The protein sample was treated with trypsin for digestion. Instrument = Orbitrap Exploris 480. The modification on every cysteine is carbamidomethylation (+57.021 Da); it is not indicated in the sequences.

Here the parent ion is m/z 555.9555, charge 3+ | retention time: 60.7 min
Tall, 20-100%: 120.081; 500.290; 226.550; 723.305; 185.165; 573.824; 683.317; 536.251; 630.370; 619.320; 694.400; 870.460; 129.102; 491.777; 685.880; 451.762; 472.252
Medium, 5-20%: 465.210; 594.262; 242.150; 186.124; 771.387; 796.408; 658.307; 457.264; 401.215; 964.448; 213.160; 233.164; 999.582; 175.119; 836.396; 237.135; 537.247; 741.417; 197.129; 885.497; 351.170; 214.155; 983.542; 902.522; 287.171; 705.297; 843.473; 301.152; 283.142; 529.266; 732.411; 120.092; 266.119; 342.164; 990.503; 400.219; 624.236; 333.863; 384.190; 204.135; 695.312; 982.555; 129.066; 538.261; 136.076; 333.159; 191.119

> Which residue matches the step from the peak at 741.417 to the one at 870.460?
A gap of 129.043 fits glutamate (E), residue mass 129.043.

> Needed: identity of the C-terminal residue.
The residue is lysine (K).

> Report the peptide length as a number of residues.
It contains 15 residues.

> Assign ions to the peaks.
* 204.14 = y2 +GK
* 351.17 = y3 +M(ox)
* 465.21 = y4 +N
* 536.25 = y5 +A
* 683.32 = y6 +F
* 342.16 = y6^2+
* 796.41 = y7 +L
* 213.16 = b2 +LV
* 741.42 = b7
* 870.46 = b8 +E
* 983.54 = b9 +L
* 129.10 = y1-18
* 186.12 = y2-18
* 287.17 = y3-64
* 333.16 = y3-18
* 401.22 = y4-64
* 472.25 = y5-64
* 619.32 = y6-64
* 185.17 = a2
* 301.15 = GKD internal
* 400.22 = VGKD internal
* 120.08 = imm(F)

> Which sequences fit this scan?
LVGKDVEELFANM(ox)GK
Confidence: 0.99